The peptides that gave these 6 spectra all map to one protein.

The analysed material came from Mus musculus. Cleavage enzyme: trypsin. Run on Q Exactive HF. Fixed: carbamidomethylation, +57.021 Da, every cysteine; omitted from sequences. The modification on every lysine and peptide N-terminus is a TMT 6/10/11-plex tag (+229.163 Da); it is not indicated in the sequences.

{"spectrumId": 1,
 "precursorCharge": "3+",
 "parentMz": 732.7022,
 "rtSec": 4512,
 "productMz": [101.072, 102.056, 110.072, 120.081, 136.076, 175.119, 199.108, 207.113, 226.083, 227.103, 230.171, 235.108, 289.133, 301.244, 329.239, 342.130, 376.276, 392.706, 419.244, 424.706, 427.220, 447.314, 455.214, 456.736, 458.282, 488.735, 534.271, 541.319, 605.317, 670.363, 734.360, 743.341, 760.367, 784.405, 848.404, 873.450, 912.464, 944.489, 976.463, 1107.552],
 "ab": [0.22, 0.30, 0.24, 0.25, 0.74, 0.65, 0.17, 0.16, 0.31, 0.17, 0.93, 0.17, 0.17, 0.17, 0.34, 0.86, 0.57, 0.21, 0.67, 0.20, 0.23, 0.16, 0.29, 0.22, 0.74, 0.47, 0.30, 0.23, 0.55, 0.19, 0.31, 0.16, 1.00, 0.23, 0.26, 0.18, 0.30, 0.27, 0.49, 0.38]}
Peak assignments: 101.072: imm(Q) | 102.056: imm(E) | 136.076: imm(Y) | 175.119: y1 | 199.108: internal PE-CO | 207.113: internal YA-CO | 227.103: internal PE | 230.171: intact tag | 235.108: internal YA | 289.133: y2-NH3 | 301.244: a1 | 329.239: b1 | 342.130: internal PED | 419.244: y3 | 455.214: internal IPED | 458.282: b2 | 534.271: y4 | 541.319: b3-CH4SO | 605.317: b3 | 670.363: b4-CH4SO | 734.360: b4 | 743.341: y6-NH3 | 760.367: y6 | 784.405: b5-CH4SO | 848.404: b5 | 873.450: y7 | 912.464: b6-CH4SO | 944.489: y8 | 976.463: b6 | 1107.552: y9
Rank 1: VEM(+15.99)ENQIYAIPEDIMR - 99%

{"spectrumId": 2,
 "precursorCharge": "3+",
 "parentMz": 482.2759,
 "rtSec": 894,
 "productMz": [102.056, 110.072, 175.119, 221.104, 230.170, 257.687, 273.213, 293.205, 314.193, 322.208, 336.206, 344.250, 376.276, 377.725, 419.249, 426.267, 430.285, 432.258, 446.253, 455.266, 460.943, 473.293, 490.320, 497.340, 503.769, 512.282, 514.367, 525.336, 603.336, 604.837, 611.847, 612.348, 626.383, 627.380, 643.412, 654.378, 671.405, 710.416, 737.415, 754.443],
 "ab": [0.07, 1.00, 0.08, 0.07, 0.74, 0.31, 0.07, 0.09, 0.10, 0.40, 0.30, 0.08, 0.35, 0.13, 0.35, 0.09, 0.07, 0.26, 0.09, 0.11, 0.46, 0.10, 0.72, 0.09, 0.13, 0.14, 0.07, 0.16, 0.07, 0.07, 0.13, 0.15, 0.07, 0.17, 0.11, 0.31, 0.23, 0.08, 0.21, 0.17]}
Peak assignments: 102.056: imm(E) | 110.072: imm(H) | 230.170: intact tag | 314.193: y3++ | 336.206: b4++ | 376.276: y1 | 426.267: b2-NH3 | 460.943: precursor-CH4SO+++ | 473.293: y2-NH3 | 490.320: y2 | 514.367: a3 | 525.336: b3-NH3 | 627.380: y3 | 643.412: a4 | 654.378: b4-NH3 | 671.405: b4 | 710.416: y4-CH4SO | 754.443: b5-CH4SO
Rank 1: RGVEM(+15.99)HNK - 99%

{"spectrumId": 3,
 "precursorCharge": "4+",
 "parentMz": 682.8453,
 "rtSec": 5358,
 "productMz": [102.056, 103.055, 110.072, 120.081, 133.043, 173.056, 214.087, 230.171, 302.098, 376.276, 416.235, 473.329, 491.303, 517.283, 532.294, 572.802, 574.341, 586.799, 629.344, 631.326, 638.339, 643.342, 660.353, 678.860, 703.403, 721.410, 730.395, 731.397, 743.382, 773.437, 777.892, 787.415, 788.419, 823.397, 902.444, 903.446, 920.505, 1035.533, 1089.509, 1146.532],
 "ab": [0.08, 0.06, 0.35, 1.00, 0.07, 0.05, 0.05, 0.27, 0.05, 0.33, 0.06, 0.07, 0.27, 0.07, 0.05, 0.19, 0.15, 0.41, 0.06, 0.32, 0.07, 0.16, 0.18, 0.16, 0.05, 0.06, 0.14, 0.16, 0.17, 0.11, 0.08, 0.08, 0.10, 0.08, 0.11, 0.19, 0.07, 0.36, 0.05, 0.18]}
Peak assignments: 102.056: imm(E) | 110.072: imm(H) | 120.081: imm(F) | 133.043: imm(C(cam)) | 230.171: intact tag | 376.276: y1 | 491.303: y2 | 532.294: b4 | 574.341: y3-CH4SO | 586.799: b9++ | 638.339: y3 | 643.342: b10++ | 660.353: b5 | 678.860: b11++ | 721.410: y4-CH4SO | 743.382: b12++ | 773.437: b6 | 823.397: b13++ | 920.505: b7 | 1035.533: b8
Rank 1: GSGTQLFDHIAECLANFM(+15.99)DK - 99%

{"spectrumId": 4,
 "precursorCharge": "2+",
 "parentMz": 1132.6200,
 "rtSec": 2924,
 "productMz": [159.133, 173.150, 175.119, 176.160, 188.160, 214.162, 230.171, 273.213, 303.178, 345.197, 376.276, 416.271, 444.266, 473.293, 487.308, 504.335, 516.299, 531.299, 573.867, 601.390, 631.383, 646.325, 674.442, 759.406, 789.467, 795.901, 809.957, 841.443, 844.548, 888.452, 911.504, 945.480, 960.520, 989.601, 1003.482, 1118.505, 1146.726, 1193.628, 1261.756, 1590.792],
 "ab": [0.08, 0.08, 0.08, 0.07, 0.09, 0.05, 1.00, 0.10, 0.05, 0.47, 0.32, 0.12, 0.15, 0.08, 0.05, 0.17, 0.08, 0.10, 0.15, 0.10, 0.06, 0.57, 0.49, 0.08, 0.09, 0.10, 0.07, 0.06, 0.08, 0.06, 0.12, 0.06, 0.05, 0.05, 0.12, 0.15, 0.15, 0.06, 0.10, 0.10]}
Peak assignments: 230.171: intact tag | 345.197: b1 | 376.276: y1 | 416.271: a2 | 444.266: b2 | 473.293: internal DK | 487.308: y2-NH3 | 504.335: y2 | 531.299: b3 | 631.383: y7++ | 646.325: b4 | 674.442: y4 | 759.406: b5 | 789.467: y5 | 795.901: b10++ | 809.957: y10++ | 888.452: b6 | 960.520: y13++ | 1003.482: b7 | 1118.505: b8 | 1146.726: y6 | 1261.756: y7 | 1590.792: b10
Rank 1: DVSDIEDDKDGIQK - 99%

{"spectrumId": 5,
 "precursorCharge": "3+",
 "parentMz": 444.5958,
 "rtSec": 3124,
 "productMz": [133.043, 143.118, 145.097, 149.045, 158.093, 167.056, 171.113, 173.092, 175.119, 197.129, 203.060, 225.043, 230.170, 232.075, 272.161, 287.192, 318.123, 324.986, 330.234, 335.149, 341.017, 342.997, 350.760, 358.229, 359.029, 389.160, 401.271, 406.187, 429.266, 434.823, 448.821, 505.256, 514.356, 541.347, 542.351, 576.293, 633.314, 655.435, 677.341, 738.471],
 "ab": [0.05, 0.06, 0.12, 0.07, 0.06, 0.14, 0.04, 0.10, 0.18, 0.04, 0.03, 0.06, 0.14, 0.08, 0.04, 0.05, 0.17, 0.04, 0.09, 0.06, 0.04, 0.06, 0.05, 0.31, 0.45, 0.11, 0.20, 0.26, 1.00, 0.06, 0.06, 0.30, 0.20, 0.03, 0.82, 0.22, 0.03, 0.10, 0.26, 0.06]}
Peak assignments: 133.043: imm(C(cam)) | 143.118: internal AV-CO | 145.097: internal TA-CO | 158.093: y1-NH3 | 171.113: internal AV | 173.092: internal TA | 175.119: y1 | 230.170: intact tag | 232.075: internal AC | 272.161: internal TAV | 287.192: b1 | 318.123: y2-NH3 | 330.234: a2 | 335.149: y2 | 358.229: b2 | 389.160: y3-NH3 | 401.271: a3 | 406.187: y3 | 429.266: b3 | 505.256: y4 | 514.356: a4 | 542.351: b4 | 576.293: y5 | 655.435: b5 | 677.341: y6 | 738.471: b6-H2O
Rank 1: GAALITAVACR - 99%

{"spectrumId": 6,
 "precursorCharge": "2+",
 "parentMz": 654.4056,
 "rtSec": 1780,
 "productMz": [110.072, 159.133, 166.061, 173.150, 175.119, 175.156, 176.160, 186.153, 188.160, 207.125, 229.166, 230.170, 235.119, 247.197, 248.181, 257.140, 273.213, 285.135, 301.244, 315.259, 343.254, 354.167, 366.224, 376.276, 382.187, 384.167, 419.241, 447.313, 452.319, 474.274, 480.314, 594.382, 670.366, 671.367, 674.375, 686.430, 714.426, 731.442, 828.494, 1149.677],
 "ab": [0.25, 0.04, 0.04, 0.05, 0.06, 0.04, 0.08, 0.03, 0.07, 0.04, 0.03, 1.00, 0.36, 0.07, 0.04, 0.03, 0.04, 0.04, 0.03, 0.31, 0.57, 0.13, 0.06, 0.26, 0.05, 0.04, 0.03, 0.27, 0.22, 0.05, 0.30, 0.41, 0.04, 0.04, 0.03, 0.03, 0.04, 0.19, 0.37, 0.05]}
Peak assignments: 110.072: imm(H) | 207.125: internal HP-CO | 230.170: intact tag | 235.119: internal HP | 257.140: internal HF-CO | 285.135: internal HF | 315.259: a1 | 343.254: b1 | 366.224: y4++ | 376.276: y1 | 382.187: internal PHF | 447.313: y2 | 452.319: a2 | 480.314: b2 | 594.382: y3 | 686.430: a4 | 714.426: b4 | 731.442: y4 | 828.494: y5
Rank 1: LHPHFAK - 99%

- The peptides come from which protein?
  Hexokinase-2 (Hk2, O08528).

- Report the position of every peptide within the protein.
  VEMENQIYAIPEDIMR (105-120), GSGTQLFDHIAECLANFMDK (121-140), DVSDIEDDKDGIQK (338-351), RGVEMHNK (551-558), LHPHFAK (867-873), GAALITAVACR (900-910).

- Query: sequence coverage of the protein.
  76 out of 917 residues (8%).